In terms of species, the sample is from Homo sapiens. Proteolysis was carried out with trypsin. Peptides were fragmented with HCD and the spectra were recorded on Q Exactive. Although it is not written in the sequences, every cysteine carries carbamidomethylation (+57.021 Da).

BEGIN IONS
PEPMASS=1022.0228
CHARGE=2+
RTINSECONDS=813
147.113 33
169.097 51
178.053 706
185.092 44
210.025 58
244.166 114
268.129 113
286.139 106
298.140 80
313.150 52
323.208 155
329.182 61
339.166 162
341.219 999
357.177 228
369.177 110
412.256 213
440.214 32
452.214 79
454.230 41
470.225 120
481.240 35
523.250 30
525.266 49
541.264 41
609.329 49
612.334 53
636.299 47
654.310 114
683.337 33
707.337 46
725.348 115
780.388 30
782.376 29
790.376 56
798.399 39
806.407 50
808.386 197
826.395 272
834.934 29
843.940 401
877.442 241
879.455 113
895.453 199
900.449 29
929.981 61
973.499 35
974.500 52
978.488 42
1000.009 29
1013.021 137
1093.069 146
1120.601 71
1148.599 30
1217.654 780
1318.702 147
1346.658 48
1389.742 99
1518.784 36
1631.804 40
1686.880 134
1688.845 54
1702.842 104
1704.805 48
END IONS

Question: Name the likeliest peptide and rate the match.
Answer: PSTAPAEATPPKPGEAEAPPK
Reliability: 99%
Not ruled out: -

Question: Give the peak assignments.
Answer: 147.113 y1 | 169.097 AP internal | 185.092 b2 | 244.166 y2 | 268.129 b3-18 | 286.139 b3 | 298.140 PAE internal | 323.208 y3-18 | 329.182 a4 | 339.166 b4-18 | 341.219 y3 | 357.177 b4 | 369.177 APAE internal | 412.256 y4 | 454.230 b5 | 470.225 PAEAT internal | 525.266 b6 | 609.329 y12^2 | 612.334 y6 | 636.299 b7-18 | 654.310 b7 | 707.337 b8-18 | 725.348 b8 | 780.388 y8-18 | 798.399 y8 | 808.386 b9-18 | 826.395 b9 | 834.934 y17-18^2 | 843.940 y17^2 | 877.442 y9-18 | 879.455 y18^2 | 895.453 y9 | 900.449 b19^2 | 929.981 y19^2 | 973.499 y20^2 | 1013.021 precursor-18^2 | 1120.601 y11 | 1148.599 b12 | 1217.654 y12 | 1318.702 y13 | 1389.742 y14 | 1518.784 y15 | 1631.804 b17 | 1686.880 y17 | 1702.842 b18

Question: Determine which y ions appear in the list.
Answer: y1, y2, y3, y4, y6, y8, y9, y11, y12, y13, y14, y15, y17, y18, y19 and y20.

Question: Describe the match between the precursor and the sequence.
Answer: m/z (calc) = 1022.0233; error = -0.5 ppm.

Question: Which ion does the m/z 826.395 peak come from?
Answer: m/z 826.395 = b9; the first 9 residues (PSTAPAEAT), charge 1+.